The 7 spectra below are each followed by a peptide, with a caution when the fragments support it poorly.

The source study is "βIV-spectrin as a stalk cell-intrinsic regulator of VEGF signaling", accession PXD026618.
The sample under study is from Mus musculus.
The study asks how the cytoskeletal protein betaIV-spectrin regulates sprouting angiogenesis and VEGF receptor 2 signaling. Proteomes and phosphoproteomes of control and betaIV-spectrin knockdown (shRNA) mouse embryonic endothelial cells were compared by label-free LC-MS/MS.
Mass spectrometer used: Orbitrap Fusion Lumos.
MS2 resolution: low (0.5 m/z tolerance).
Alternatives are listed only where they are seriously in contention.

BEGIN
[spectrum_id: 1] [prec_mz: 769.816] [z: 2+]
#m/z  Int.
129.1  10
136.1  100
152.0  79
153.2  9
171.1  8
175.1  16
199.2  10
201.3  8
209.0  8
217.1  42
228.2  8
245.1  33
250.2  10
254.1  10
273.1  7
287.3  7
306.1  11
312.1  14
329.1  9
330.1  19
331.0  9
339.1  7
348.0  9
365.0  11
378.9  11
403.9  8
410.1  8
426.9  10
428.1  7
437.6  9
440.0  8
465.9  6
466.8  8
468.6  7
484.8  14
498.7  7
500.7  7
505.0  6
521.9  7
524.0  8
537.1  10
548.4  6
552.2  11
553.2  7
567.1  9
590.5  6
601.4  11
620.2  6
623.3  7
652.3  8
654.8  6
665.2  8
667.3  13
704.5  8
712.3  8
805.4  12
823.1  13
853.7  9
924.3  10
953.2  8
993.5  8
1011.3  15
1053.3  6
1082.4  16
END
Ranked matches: unidentified

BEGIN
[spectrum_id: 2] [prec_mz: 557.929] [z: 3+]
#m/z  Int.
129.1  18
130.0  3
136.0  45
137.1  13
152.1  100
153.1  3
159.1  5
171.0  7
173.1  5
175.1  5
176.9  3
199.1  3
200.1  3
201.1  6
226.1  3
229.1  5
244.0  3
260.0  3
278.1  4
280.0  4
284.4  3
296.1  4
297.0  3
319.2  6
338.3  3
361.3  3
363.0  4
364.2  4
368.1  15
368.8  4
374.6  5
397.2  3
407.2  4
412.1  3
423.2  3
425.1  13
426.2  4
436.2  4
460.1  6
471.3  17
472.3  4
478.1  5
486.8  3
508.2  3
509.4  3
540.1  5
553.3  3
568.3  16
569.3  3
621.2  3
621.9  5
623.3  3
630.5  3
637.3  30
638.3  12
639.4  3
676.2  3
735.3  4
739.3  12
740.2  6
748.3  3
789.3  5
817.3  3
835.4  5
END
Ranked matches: {"DAKPPTEPTPS(ph)PQAR": "99%"}
Matched intensity: 23%
Source protein: P2Y purinoceptor 2 (P2ry2, P35383)
Annotation:
- 175.1: y1
- 471.3: y4
- 638.3: y5
- 735.3: y6
- 368.1: y6^2+
- 412.1: b4
- 739.3: b7
- 229.1: y2-17
- 637.3: y6-98
- 472.3: y4 13C
- 639.4: y5 13C
- 740.2: b7 13C

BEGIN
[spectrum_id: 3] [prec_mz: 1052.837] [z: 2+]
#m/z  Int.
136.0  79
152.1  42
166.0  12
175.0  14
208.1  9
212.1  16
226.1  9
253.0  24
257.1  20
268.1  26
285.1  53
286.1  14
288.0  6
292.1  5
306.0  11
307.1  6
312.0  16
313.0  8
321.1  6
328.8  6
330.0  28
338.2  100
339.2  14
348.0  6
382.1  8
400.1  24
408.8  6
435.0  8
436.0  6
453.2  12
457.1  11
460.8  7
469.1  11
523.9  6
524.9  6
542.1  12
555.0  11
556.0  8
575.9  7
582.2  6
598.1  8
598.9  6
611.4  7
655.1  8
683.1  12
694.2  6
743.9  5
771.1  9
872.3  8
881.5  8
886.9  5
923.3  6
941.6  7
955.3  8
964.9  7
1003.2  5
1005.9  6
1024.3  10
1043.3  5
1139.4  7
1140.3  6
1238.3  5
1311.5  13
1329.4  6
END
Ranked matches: {"FHDS(ph)EGDDT(ph)EETEDYR": "95%"}
Matched intensity: 50%
Source protein: Bcl-2-associated transcription factor 1 (Bclaf1, Q8K019)
Annotation:
- 175.0: y1
- 338.2: y2
- 453.2: y3
- 582.2: y4
- 285.1: b2
- 400.1: b3
- 321.1: y2-17
- 923.3: y7-18
- 1024.3: y8-98
- 1139.4: y9-98
- 1311.5: y11-98
- 268.1: b2-17
- 382.1: b3-18
- 469.1: b4-98
- 655.1: b6-98
- 257.1: a2
- 955.3: a8
- 598.1: b5-98 or b10-98^2+
- 136.0: imm. Y
- 1140.3: y9-98 13C

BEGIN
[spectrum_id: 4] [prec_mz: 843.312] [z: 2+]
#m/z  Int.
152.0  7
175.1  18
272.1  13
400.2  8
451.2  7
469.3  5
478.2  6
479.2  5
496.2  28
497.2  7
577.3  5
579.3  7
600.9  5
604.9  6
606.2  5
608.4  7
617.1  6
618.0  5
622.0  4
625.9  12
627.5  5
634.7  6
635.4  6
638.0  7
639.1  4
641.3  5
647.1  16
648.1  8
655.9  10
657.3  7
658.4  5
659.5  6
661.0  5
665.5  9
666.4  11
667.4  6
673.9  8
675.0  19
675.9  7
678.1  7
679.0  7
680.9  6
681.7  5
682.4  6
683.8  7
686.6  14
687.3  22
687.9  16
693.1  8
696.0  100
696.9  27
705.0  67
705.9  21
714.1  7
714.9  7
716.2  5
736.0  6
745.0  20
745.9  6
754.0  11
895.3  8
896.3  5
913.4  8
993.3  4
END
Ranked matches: unidentified

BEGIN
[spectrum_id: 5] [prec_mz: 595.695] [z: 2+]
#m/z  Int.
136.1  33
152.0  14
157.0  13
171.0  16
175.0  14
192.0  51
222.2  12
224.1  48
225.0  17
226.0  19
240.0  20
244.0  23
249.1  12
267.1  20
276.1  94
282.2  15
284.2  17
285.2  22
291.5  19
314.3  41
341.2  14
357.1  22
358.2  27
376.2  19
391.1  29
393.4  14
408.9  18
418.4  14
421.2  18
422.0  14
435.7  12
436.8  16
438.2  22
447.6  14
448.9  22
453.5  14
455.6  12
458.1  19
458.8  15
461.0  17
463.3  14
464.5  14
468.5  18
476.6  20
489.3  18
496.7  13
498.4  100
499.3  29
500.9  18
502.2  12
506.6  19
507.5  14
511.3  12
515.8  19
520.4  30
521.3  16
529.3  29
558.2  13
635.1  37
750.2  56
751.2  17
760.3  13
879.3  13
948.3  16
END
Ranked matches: {"GS(ph)SEDDEDTR": "65%", "GSS(ph)EDDEDTR": "30%"}
Source protein: LEM domain-containing protein 2 (Lemd2, Q6DVA0)
Annotation (top candidate):
- 175.0: y1
- 276.1: y2
- 391.1: y3
- 520.4: y4
- 635.1: y5
- 750.2: y6
- 879.3: y7
- 157.0: y1-18
- 502.2: y4-18
- 948.3: y8-18
- 458.1: b5-98
- 751.2: y6 13C

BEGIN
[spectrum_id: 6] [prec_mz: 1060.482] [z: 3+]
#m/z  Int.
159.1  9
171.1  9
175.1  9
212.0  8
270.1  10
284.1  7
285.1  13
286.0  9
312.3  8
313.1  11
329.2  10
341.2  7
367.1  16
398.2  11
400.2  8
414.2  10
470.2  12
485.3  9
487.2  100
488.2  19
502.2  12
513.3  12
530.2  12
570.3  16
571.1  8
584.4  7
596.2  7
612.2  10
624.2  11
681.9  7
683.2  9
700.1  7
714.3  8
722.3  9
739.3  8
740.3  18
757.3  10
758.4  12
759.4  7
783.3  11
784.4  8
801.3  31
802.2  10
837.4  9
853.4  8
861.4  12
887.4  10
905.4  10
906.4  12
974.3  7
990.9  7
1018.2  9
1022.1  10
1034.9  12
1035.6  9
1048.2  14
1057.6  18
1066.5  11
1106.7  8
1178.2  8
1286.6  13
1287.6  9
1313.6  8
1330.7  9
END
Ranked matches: {"VALGDGVQLPPGDYSTT(ph)PGGTLFSTT(ph)PGGTR": "40%", "VALGDGVQLPPGDYSTT(ph)PGGTLFS(ph)TTPGGTR": "15%", "VALGDGVQLPPGDYS(ph)TTPGGTLFSTT(ph)PGGTR": "10%", "VALGDGVQLPPGDYST(ph)TPGGTLFSTT(ph)PGGTR": "10%"}
Annotation (top candidate):
- 175.1: y1
- 487.2: y5
- 502.2: y9^2+
- 171.1: b2
- 284.1: b3
- 341.2: b4
- 513.3: b6
- 612.2: b7
- 740.3: b8
- 853.4: b9
- 470.2: y5-17
- 570.3: y6-98
- 758.4: y8-98
- 905.4: y9-98
- 1330.7: y14-98
- 1018.2: y20-98^2+
- 722.3: b8-18
- 488.2: y5 13C

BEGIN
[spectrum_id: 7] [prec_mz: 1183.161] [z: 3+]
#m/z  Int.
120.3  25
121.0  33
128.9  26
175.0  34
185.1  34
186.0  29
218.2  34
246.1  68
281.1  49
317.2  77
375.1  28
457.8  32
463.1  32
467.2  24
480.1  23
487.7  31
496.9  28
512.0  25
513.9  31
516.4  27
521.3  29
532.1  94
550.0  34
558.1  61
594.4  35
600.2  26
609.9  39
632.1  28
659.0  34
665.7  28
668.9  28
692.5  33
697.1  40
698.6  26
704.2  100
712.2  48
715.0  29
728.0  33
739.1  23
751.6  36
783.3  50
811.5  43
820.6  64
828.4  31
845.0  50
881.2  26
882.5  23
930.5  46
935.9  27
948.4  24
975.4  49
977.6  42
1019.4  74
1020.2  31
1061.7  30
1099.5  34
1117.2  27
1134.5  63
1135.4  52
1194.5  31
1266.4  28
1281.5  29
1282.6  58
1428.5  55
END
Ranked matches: no peptide assigned